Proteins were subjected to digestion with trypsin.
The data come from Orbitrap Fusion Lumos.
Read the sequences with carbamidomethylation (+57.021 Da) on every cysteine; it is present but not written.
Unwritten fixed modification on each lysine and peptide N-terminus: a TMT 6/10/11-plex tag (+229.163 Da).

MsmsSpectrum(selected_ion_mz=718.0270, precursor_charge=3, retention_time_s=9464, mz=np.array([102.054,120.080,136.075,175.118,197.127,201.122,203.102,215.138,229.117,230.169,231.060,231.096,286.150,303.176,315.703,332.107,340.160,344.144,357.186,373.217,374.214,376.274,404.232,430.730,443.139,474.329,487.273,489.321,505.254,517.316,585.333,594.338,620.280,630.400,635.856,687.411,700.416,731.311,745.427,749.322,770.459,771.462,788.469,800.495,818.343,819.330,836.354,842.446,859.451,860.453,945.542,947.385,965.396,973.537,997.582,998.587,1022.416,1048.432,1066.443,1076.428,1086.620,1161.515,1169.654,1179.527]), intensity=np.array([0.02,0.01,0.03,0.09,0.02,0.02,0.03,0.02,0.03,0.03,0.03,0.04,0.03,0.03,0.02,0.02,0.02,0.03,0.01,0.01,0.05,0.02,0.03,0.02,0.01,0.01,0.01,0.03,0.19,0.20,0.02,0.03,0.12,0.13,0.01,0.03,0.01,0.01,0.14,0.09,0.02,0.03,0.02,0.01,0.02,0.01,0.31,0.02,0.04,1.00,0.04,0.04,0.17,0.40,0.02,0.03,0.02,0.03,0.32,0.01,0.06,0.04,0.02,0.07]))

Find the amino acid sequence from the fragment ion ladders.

Neutral mass 2151.059 Da (precursor m/z 718.0270, 3+).

Here is the y series, read from the C-terminus and starting from water plus a proton (19.018):
y1 175.118: +156.100 = R
y2 303.176: +128.058 = Q
y3 374.214: +71.038 = A
y4 505.254: +131.040 = M
y5 620.280: +115.026 = D
y6 749.322: +129.042 = E
y7 836.354: +87.032 = S
y8 965.396: +129.042 = E
y9 1066.443: +101.047 = T
y10 1179.527: +113.084 = L/I
The gap from the last y ion to the whole peptide (MH+) is 972.54, which corresponds to a gap, not read here

The b-ion series, read from the N-terminus, with a start of 1.007 (one proton):
b2 404.232: +403.225 = a mass that would fit S + S, after taking off the terminal +229.16
b3 517.316: +113.084 = L/I
b4 630.400: +113.084 = L/I
b5 745.427: +115.027 = D
b6 860.453: +115.026 = D
b7 973.537: +113.084 = L/I
b8 1086.620: +113.083 = L/I

These singly charged ions give only part of the sequence: <403.225>LLDDLLTESEDMAQR. Any L could be I.

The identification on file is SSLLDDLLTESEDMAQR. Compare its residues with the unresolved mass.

403.225: [+229.1629]-SS, 403.227 by calculation
The whole peptide comes to 2151.057 Da, against 2151.059 measured.

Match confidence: 99%
Fragment assignments:
| m/z | ion |
|---|---|
| 102.054 | immonium E |
| 175.118 | y1 |
| 197.127 | LT-H2O internal |
| 201.122 | SL internal |
| 203.102 | TE-CO internal |
| 215.138 | LT internal |
| 229.117 | LD internal |
| 230.169 | tag ion |
| 231.060 | DD internal |
| 231.096 | TE internal |
| 286.150 | y2-NH3 |
| 303.176 | y2 |
| 332.107 | SED internal |
| 344.144 | LDD internal |
| 357.186 | y3-NH3 |
| 374.214 | y3 |
| 404.232 | b2 |
| 489.321 | a3 |
| 505.254 | y4 |
| 517.316 | b3 |
| 620.280 | y5 |
| 630.400 | b4 |
| 731.311 | y6-H2O |
| 745.427 | b5 |
| 749.322 | y6 |
| 818.343 | y7-H2O |
| 819.330 | y7-NH3 |
| 836.354 | y7 |
| 842.446 | b6-H2O |
| 860.453 | b6 |
| 945.542 | a7 |
| 947.385 | y8-H2O |
| 965.396 | y8 |
| 973.537 | b7 |
| 1048.432 | y9-H2O |
| 1066.443 | y9 |
| 1086.620 | b8 |
| 1161.515 | y10-H2O |
| 1169.654 | b9-H2O |
| 1179.527 | y10 |